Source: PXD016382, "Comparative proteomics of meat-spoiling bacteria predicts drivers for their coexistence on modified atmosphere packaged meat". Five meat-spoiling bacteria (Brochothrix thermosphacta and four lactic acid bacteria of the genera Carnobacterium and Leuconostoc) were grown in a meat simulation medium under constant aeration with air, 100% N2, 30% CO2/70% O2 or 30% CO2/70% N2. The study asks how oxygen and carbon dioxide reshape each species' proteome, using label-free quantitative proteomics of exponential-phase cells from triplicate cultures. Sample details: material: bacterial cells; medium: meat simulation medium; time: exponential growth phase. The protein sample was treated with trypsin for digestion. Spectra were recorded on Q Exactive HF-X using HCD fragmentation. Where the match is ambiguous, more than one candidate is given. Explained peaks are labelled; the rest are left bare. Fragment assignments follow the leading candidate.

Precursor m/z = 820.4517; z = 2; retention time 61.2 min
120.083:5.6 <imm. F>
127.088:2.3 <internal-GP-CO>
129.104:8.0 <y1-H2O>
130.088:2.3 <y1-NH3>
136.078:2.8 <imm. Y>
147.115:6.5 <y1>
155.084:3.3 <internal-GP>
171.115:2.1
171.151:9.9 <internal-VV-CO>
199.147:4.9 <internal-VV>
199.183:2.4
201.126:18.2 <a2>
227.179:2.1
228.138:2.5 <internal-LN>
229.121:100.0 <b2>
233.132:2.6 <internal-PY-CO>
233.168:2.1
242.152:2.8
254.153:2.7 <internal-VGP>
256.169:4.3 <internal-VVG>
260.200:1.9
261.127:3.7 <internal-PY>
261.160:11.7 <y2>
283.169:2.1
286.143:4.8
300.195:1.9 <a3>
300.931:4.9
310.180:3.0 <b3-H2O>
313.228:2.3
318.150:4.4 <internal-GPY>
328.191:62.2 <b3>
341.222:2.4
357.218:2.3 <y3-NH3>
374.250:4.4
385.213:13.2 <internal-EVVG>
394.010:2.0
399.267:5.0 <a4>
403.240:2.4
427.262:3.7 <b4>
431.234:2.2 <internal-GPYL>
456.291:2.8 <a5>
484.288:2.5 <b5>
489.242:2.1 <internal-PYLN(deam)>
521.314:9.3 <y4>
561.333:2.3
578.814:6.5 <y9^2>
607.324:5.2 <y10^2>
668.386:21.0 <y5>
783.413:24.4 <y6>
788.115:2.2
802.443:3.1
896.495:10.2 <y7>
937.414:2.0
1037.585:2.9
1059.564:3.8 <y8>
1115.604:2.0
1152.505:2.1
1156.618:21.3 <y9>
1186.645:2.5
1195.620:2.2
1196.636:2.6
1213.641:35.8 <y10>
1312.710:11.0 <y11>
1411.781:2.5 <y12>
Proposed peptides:
#1 VEVVGPYLN(deam)FFLNK 99%
Modified residues: deamidation on N9
Monoisotopic mass: 1638.8657 Da
Explained intensity: 88%
Order not shown by the fragments: V1-E2, F11-L12